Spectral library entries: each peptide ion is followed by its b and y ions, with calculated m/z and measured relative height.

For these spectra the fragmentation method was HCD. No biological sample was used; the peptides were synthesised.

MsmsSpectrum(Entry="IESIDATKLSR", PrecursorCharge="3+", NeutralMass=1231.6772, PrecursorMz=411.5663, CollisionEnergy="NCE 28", peaks=[
    (175.1190, 0.10, "y1"),
    (243.1339, 0.19, "b2"),
    (262.1510, 0.06, "y2"),
    (338.2110, 0.09, "y6^2+"),
    (375.2350, 0.11, "y3"),
    (395.7245, 0.28, "y7^2+"),
    (452.2665, 0.10, "y8^2+"),
    (495.7826, 1.00, "y9^2+"),
    (503.3300, 0.10, "y4"),
    (560.3038, 0.78, "y10^2+"),
    (604.3777, 0.13, "y5"),
    (675.4148, 0.11, "y6"),
    (790.4418, 0.38, "y7")
])

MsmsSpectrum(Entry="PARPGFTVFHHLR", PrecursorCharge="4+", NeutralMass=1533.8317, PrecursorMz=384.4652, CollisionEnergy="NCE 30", peaks=[
    (169.0972, 0.11, "b2"),
    (175.1190, 0.90, "y1"),
    (213.1346, 0.65, "y3^2+"),
    (240.1399, 0.11, "b5^2+"),
    (281.6641, 0.57, "y4^2+"),
    (288.2030, 0.71, "y2"),
    (313.6741, 0.06, "b6^2+"),
    (325.1983, 0.08, "b3"),
    (355.1983, 0.32, "y5^2+"),
    (364.1979, 0.18, "b7^2+"),
    (404.7325, 0.14, "y6^2+"),
    (425.2619, 1.00, "y3"),
    (455.2563, 0.11, "y7^2+"),
    (479.2725, 0.10, "b5"),
    (479.9336, 0.73, "y12^3+"),
    (557.3013, 0.09, "y9^2+"),
    (562.3209, 0.68, "y4"),
    (626.3409, 0.10, "b6"),
    (709.3893, 0.57, "y5"),
    (727.3886, 0.24, "b7"),
    (826.4570, 0.23, "b8"),
    (973.5254, 0.12, "b9")
])

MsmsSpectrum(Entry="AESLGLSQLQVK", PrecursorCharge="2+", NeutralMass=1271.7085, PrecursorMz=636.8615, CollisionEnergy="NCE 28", peaks=[
    (147.1128, 0.25, "y1"),
    (201.0870, 0.34, "b2"),
    (246.1812, 0.10, "y2"),
    (288.1190, 0.35, "b3"),
    (374.2398, 0.08, "y3"),
    (401.2031, 0.04, "b4"),
    (458.2245, 0.06, "b5"),
    (487.3239, 0.08, "y4"),
    (493.3057, 0.05, "y9^2+"),
    (536.8217, 0.05, "y10^2+"),
    (571.3086, 0.08, "b6"),
    (615.3824, 0.07, "y5"),
    (702.4145, 0.56, "y6"),
    (815.4985, 0.24, "y7"),
    (872.5200, 1.00, "y8"),
    (985.6041, 0.12, "y9"),
    (1072.6361, 0.28, "y10")
])

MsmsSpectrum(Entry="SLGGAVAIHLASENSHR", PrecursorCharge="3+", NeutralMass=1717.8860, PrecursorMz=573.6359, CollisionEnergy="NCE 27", peaks=[
    (175.1190, 0.01, "y1"),
    (201.1234, 0.12, "b2"),
    (257.1300, 0.01, "y4^2+"),
    (258.1448, 0.02, "b3"),
    (312.1779, 0.01, "y2"),
    (315.1663, 0.01, "b4"),
    (365.1674, 0.01, "y6^2+"),
    (386.2034, 0.01, "b5"),
    (399.2099, 0.01, "y3"),
    (485.2718, 0.01, "b6"),
    (513.2528, 0.01, "y4"),
    (525.7574, 0.03, "y9^2+"),
    (582.2994, 0.02, "y10^2+"),
    (617.8180, 0.05, "y11^2+"),
    (642.2954, 0.01, "y5"),
    (667.3522, 0.06, "y12^2+"),
    (702.8707, 0.03, "y13^2+"),
    (729.3275, 0.02, "y6"),
    (731.3815, 0.08, "y14^2+"),
    (759.8922, 1.00, "y15^2+"),
    (800.3646, 0.04, "y7"),
    (816.4343, 0.01, "y16^2+"),
    (913.4486, 0.03, "y8"),
    (1050.5076, 0.04, "y9"),
    (1163.5916, 0.01, "y10"),
    (1234.6287, 0.01, "y11")
])

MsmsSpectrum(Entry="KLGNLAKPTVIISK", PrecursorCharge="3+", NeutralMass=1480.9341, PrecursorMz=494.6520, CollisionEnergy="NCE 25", peaks=[
    (147.1128, 0.11, "y1"),
    (230.6601, 0.01, "y4^2+"),
    (234.1448, 0.21, "y2"),
    (242.1863, 0.04, "b2"),
    (263.6710, 0.01, "b5^2+"),
    (299.1896, 0.01, "b6^2+"),
    (299.2078, 0.01, "b3"),
    (347.2289, 0.07, "y3"),
    (363.2371, 0.02, "b7^2+"),
    (379.2445, 1.00, "y7^2+"),
    (411.7634, 0.05, "b8^2+"),
    (413.2507, 0.03, "b4"),
    (443.2920, 0.10, "y8^2+"),
    (460.3130, 0.05, "y4"),
    (462.2873, 0.02, "b9^2+"),
    (478.8106, 0.02, "y9^2+"),
    (511.8215, 0.06, "b10^2+"),
    (526.3348, 0.09, "b5"),
    (535.3526, 0.02, "y10^2+"),
    (559.3813, 0.04, "y5"),
    (568.3635, 0.09, "b11^2+"),
    (592.3741, 0.02, "y11^2+"),
    (597.3719, 0.30, "b6"),
    (620.8848, 0.33, "y12^2+"),
    (624.9055, 0.05, "b12^2+"),
    (660.4291, 0.05, "y6"),
    (668.4216, 0.04, "b13^2+"),
    (677.4268, 0.46, "y13^2+"),
    (725.4669, 0.16, "b7"),
    (757.4818, 0.41, "y7"),
    (885.5768, 0.03, "y8"),
    (923.5673, 0.01, "b9"),
    (956.6139, 0.01, "y9"),
    (1022.6357, 0.01, "b10"),
    (1135.7197, 0.01, "b11")
])

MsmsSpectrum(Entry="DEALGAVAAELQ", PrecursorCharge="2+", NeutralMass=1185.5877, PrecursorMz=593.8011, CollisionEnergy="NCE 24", peaks=[
    (147.0764, 1.00, "y1"),
    (245.0768, 0.31, "b2"),
    (260.1605, 0.37, "y2"),
    (316.1139, 0.59, "b3"),
    (389.2031, 0.04, "y3"),
    (429.1980, 0.33, "b4"),
    (486.2195, 0.04, "b5"),
    (531.2773, 0.11, "y5"),
    (557.2566, 0.36, "b6"),
    (630.3457, 0.10, "y6"),
    (656.3250, 0.31, "b7"),
    (727.3621, 0.19, "b8"),
    (798.3992, 0.22, "b9"),
    (927.4418, 0.69, "b10")
])

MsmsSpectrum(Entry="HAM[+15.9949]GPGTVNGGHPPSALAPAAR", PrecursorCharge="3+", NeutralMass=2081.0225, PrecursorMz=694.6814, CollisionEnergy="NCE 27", peaks=[
    (175.1190, 0.06, "y1"),
    (209.1033, 0.19, "b2"),
    (356.1387, 0.05, "b3"),
    (475.7745, 1.00, "y10^2+"),
    (566.7513, 0.55, "b12^2+"),
    (615.2776, 0.06, "b13^2+"),
    (658.3469, 0.07, "y14^2+"),
    (834.8992, 0.06, "b18^2+"),
    (853.4890, 0.19, "y9"),
    (863.9528, 0.31, "y19^2+"),
    (937.4705, 0.28, "y20^2+"),
    (950.5418, 0.52, "y10"),
    (972.9891, 0.17, "y21^2+"),
    (995.4363, 0.17, "b11"),
    (1132.4952, 0.26, "b12")
])